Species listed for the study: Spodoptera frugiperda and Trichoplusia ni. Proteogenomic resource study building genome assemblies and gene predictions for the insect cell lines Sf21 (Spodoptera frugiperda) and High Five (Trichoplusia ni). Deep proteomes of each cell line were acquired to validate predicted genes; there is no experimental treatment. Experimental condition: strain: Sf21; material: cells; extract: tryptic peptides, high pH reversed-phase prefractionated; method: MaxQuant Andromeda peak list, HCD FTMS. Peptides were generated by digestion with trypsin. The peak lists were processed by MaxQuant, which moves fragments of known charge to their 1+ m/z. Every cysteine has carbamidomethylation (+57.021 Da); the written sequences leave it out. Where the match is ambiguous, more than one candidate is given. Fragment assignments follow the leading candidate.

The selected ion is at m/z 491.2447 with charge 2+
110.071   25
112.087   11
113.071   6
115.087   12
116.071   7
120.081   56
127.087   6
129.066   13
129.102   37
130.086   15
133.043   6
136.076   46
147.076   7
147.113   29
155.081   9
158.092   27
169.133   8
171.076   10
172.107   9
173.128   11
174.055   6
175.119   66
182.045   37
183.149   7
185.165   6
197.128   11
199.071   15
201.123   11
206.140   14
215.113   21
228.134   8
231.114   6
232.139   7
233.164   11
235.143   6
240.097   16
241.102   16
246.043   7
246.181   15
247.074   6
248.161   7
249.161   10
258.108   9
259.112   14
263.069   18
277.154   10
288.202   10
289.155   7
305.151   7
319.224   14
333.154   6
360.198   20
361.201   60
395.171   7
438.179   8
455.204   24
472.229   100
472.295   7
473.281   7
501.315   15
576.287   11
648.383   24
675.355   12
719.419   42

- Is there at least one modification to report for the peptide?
  The answer is yes: oxidation on M2.

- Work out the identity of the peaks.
  175.119 y1, 288.202 y2, 501.315 y4, 648.383 y5, 719.419 y6, 263.069 b2, 158.092 y1-NH3, 199.071 b2-CH4SO, 333.154 AFN internal, 112.087 imm. R-NH3, 120.081 imm. F

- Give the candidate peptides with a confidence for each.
  DM(ox)AFNVLR (high, 99%)

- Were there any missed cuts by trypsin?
  None were missed.

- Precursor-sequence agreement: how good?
  Since the calculated m/z is 491.2448, the error works out to -0.1 ppm.

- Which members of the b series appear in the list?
  b2.

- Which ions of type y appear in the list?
  y1, y2, y4, y5 and y6.